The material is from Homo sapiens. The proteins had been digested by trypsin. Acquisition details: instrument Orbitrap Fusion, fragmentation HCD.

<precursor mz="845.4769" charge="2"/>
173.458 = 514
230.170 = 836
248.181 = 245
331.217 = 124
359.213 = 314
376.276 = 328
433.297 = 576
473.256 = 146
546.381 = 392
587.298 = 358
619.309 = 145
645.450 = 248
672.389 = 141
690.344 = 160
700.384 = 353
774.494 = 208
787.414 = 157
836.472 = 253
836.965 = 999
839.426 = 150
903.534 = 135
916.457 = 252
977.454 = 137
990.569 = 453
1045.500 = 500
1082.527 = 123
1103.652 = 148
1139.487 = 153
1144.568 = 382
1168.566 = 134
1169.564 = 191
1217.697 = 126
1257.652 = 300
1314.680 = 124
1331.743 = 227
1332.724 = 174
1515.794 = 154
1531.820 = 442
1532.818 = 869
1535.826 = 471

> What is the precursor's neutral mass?
1688.939 Da, found by subtracting 1.00728 from the m/z and multiplying the difference by 2.

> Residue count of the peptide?
The peptide is 11 residues long.

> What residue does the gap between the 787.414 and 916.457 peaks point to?
Subtraction gives 129.043, which matches the residue mass of glutamate (E) (129.043).

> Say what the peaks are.
tag ion (230.170) | a1 (331.217) | b1 (359.213) | y1 (376.276) | y2 (433.297) | b2 (473.256) | y3 (546.381) | b3 (587.298) | y4 (645.450) | a4 (672.389) | b4 (700.384) | y5 (774.494) | b5 (787.414) | p-18^2 (836.472) | p-17^2 (836.965) | y6 (903.534) | b6 (916.457) | y7 (990.569) | b7 (1045.500) | y8 (1103.652) | b8 (1144.568) | y9 (1217.697) | b9 (1257.652) | b10 (1314.680) | y10 (1331.743)

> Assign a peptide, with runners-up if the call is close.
{"[+229.1629]-ENNLSEEVLGK[+229.1629]": "99%"}